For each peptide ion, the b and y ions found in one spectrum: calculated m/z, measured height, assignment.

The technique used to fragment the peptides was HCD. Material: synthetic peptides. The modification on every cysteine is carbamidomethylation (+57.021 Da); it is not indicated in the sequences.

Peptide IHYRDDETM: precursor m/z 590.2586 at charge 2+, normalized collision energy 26
1) 150.058  20.0 y1
2) 251.106  19.0 y2
3) 251.150  45.0 b2
4) 400.688  6.0 b6 2+
5) 414.214  5.0 b3
6) 465.209  24.0 b7 2+
7) 515.733  57.0 b8 2+
8) 533.717  93.0 y8 2+
9) 570.315  3.0 b4
10) 685.342  11.0 b5
11) 766.304  8.0 y6
12) 800.369  8.0 b6
13) 929.367  100.0 y7
14) 1030.459  19.0 b8
15) 1066.426  6.0 y8

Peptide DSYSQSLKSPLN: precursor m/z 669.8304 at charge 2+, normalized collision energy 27
1) 133.061  79.1 y1
2) 203.066  30.2 b2
3) 246.145  9.3 y2
4) 343.198  89.6 y3
5) 366.130  40.7 b3
6) 430.230  48.8 y4
7) 443.753  5.8 y8 2+
8) 453.162  46.5 b4
9) 455.219  3.5 b8 2+
10) 487.269  3.5 y9 2+
11) 498.735  14.0 b9 2+
12) 547.262  31.4 b10 2+
13) 558.325  69.8 y5
14) 568.801  15.1 y10 2+
15) 581.220  16.3 b5
16) 603.804  24.4 b11 2+
17) 668.252  24.4 b6
18) 671.409  44.2 y6
19) 758.441  100.0 y7
20) 781.336  14.0 b7
21) 886.499  36.0 y8
22) 909.431  10.5 b8
23) 973.531  69.8 y9
24) 996.463  91.8 b9
25) 1093.516  7.0 b10
26) 1136.595  4.7 y10
27) 1206.600  31.4 b11

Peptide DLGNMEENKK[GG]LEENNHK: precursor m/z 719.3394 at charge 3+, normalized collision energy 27
1) 147.113  3.0 y1
2) 229.118  21.0 b2
3) 284.172  3.0 y2
4) 286.140  7.0 b3
5) 398.215  2.0 y3
6) 400.183  6.0 b4
7) 442.217  1.0 y7 2+
8) 512.258  4.0 y4
9) 531.223  4.0 b5
10) 563.286  3.0 y8 2+
11) 627.333  3.0 y9 2+
12) 637.296  5.0 b10 2+
13) 641.300  7.0 y5
14) 660.266  1.0 b6
15) 684.355  8.0 y10 2+
16) 693.838  2.0 b11 2+
17) 748.876  12.0 y11 2+
18) 758.359  2.0 b12 2+
19) 770.343  15.0 y6
20) 813.398  31.0 y12 2+
21) 878.918  27.0 y13 2+
22) 879.902  3.0 b14 2+
23) 883.427  12.0 y7
24) 935.939  18.0 y14 2+
25) 936.923  2.0 b15 2+
26) 964.450  100.0 y15 2+
27) 1005.453  2.0 b16 2+
28) 1125.565  3.0 y8

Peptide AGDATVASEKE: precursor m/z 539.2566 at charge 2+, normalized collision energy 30
1) 129.066  27.0 b2
2) 148.060  20.0 y1
3) 244.093  100.0 b3
4) 276.155  34.0 y2
5) 315.130  32.0 b4
6) 405.198  13.0 y3
7) 416.178  19.0 b5
8) 417.714  1.0 y8 2+
9) 465.730  2.0 b10 2+
10) 492.230  42.0 y4
11) 515.246  9.0 b6
12) 563.267  100.0 y5
13) 586.283  5.0 b7
14) 662.336  74.0 y6
15) 763.383  82.0 y7
16) 802.358  2.0 b9
17) 834.420  29.0 y8
18) 949.447  23.0 y9
19) 1006.469  22.0 y10

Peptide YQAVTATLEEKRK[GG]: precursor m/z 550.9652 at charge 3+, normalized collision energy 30
1) 261.156  1.0 y1
2) 292.129  29.0 b2
3) 363.166  8.0 b3
4) 417.257  3.0 y2
5) 458.764  3.0 y6 2+
6) 509.288  7.0 y7 2+
7) 544.807  11.0 y8 2+
8) 545.352  4.0 y3
9) 595.330  43.0 y9 2+
10) 644.865  23.0 y10 2+
11) 674.394  10.0 y4
12) 680.383  100.0 y11 2+
13) 744.412  14.0 y12 2+
14) 803.437  14.0 y5
15) 916.521  12.0 y6
16) 1017.569  12.0 y7
17) 1088.606  7.0 y8
18) 1189.654  7.0 y9

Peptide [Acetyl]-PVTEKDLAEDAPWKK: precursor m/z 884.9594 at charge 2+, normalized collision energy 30
1) 147.113  16.0 y1
2) 239.139  90.0 b2
3) 275.208  45.0 y2
4) 340.187  38.0 b3
5) 461.287  15.0 y3
6) 469.229  10.0 b4
7) 558.340  96.0 y4
8) 570.775  4.0 b10 2+
9) 629.377  100.0 y5
10) 650.848  26.0 y11 2+
11) 712.351  59.0 b6
12) 715.370  9.0 y12 2+
13) 744.404  26.0 y6
14) 765.894  48.0 y13 2+
15) 825.435  24.0 b7
16) 873.446  24.0 y7
17) 896.472  10.0 b8
18) 944.484  50.0 y8
19) 1025.515  6.0 b9
20) 1057.568  37.0 y9
21) 1140.542  36.0 b10
22) 1172.595  68.0 y10
23) 1211.579  20.0 b11
24) 1300.690  44.0 y11
25) 1429.732  23.0 y12
26) 1494.711  5.0 b13
27) 1530.780  25.0 y13
28) 1629.848  4.0 y14

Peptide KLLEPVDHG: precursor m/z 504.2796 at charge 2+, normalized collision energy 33
1) 213.098  45.5 y2
2) 242.186  15.1 b2
3) 328.125  36.4 y3
4) 355.270  9.1 b3
5) 427.194  6.1 y4
6) 466.764  3.0 b8 2+
7) 484.313  9.1 b4
8) 524.246  100.0 y5
9) 653.289  12.1 y6
10) 766.373  42.4 y7
11) 795.461  12.1 b7
12) 879.457  24.2 y8

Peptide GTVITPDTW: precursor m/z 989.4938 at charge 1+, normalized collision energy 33
1) 159.076  4.0 b2
2) 205.097  29.0 y1
3) 258.145  23.0 b3
4) 306.145  69.0 y2
5) 371.229  9.0 b4
6) 421.172  6.0 y3
7) 472.277  16.0 b5
8) 518.225  100.0 y4
9) 619.272  26.0 y5

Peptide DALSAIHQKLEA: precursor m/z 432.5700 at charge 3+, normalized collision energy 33
1) 187.071  100.0 b2
2) 219.098  12.0 y2
3) 300.155  8.0 b3
4) 332.182  8.0 y3
5) 363.201  88.0 y6 2+
6) 419.743  36.0 y7 2+
7) 455.261  28.0 y8 2+
8) 460.277  20.0 y4
9) 498.777  84.0 y9 2+
10) 555.319  28.0 y10 2+
11) 571.309  8.0 b6
12) 588.335  20.0 y5
13) 725.394  40.0 y6
14) 838.478  4.0 y7
15) 909.515  4.0 y8
16) 996.547  4.0 y9

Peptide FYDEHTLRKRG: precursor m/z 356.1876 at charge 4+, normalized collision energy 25
1) 289.847  5.0 y7 3+
2) 311.139  1.0 b2
3) 315.214  3.0 y5 2+
4) 332.861  7.0 y8 3+
5) 365.738  16.0 y6 2+
6) 371.204  30.0 y9 3+
7) 425.558  100.0 y10 3+
8) 426.166  2.0 b3
9) 434.267  22.0 y7 2+
10) 498.789  43.0 y8 2+
11) 556.302  90.0 y9 2+